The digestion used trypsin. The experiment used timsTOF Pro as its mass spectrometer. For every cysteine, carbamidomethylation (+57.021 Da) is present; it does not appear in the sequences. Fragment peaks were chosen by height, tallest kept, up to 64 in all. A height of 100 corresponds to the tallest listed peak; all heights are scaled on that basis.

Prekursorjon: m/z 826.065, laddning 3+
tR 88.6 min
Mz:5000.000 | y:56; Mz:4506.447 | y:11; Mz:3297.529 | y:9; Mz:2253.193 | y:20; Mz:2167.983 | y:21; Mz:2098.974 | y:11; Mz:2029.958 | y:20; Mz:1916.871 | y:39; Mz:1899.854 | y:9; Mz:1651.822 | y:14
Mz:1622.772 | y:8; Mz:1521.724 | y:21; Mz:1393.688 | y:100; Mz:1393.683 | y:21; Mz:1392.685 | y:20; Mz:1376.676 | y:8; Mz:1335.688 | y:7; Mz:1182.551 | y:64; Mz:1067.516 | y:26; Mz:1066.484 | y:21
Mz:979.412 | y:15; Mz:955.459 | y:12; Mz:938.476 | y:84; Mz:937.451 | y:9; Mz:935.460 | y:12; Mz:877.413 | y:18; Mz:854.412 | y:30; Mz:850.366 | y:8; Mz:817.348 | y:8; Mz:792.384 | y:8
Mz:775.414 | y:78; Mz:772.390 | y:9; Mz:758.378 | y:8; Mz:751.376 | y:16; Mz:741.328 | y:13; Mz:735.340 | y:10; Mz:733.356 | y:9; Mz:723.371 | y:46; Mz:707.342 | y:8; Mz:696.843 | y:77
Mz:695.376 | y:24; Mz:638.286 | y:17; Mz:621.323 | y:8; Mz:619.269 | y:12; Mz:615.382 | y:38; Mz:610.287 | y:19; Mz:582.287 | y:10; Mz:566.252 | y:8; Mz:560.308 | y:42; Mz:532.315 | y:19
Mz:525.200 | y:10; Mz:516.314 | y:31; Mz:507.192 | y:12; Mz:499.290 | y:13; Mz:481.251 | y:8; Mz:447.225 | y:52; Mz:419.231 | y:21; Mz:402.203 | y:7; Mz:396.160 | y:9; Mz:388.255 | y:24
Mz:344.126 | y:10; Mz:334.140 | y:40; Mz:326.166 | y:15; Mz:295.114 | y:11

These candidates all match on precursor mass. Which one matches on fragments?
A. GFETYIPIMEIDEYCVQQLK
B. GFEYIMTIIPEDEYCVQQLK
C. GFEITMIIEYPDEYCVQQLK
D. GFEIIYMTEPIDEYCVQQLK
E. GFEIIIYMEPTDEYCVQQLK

Choose D, GFEIIYMTEPIDEYCVQQLK. How many b and y ions match? 8 for A, 12 for B, 11 for C, 20 for D and 12 for E.

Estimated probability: 99%
What each peak is: 295.114 (YM internal) | 334.140 (b3) | 388.255 (y3) | 396.160 (YMT internal) | 419.231 (a4) | 447.225 (b4) | 499.290 (y4-NH3) | 516.314 (y4) | 525.200 (YMTE internal) | 532.315 (a5) | 560.308 (b5) | 615.382 (y5) | 695.376 (a6) | 696.843 (y11^2) | 723.371 (b6) | 775.414 (y6) | 854.412 (b7) | 877.413 (y14^2) | 937.451 (b8-H2O) | 938.476 (y7) | 955.459 (b8) | 1066.484 (b9-H2O) | 1067.516 (y8) | 1182.551 (y9) | 1392.685 (y11) | 1393.683 (y11 M+1) | 1521.724 (y12) | 1622.772 (y13) | 1899.854 (y15-NH3) | 1916.871 (y15) | 2029.958 (y16)